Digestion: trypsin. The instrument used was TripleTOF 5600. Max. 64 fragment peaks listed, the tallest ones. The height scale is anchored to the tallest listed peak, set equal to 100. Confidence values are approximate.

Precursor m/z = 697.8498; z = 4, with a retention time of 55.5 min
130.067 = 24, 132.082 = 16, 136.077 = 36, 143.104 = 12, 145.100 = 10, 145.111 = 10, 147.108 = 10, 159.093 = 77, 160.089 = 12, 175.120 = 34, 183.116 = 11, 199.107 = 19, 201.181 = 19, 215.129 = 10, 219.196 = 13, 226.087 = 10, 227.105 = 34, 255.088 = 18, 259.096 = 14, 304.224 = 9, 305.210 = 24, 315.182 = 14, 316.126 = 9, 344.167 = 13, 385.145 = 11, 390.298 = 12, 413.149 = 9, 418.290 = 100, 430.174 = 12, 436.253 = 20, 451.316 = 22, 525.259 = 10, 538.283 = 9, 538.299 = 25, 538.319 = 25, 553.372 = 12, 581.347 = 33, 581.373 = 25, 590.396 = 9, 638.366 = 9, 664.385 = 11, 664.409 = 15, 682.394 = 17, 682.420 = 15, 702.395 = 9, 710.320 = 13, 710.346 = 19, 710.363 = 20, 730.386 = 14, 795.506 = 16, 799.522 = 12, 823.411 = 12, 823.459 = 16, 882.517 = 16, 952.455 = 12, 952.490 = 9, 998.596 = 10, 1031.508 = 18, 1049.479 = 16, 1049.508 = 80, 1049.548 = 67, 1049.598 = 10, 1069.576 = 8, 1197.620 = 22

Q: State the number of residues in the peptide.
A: It contains 21 residues.

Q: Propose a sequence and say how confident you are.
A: [iTRAQ8plex]-LYTLSADEWENIPEIGDYSLR (prob. 99%)

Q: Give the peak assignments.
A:
175.120	y1
538.299	y4
710.346	y6
952.490	y8
1049.508	y9
525.259	y9(2+)
418.290	b1
682.420	b3
795.506	b4
882.517	b5
1197.620	b8
1031.508	y9-H2O
664.409	b3-H2O
390.298	a1
553.372	a2
316.126	EW internal
430.174	WEN internal
136.077	immonium Y
159.093	immonium W
305.210	cleaved tag

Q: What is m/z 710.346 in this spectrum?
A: m/z 710.346 represents y6, namely the last 6 residues (GDYSLR), charge 1+.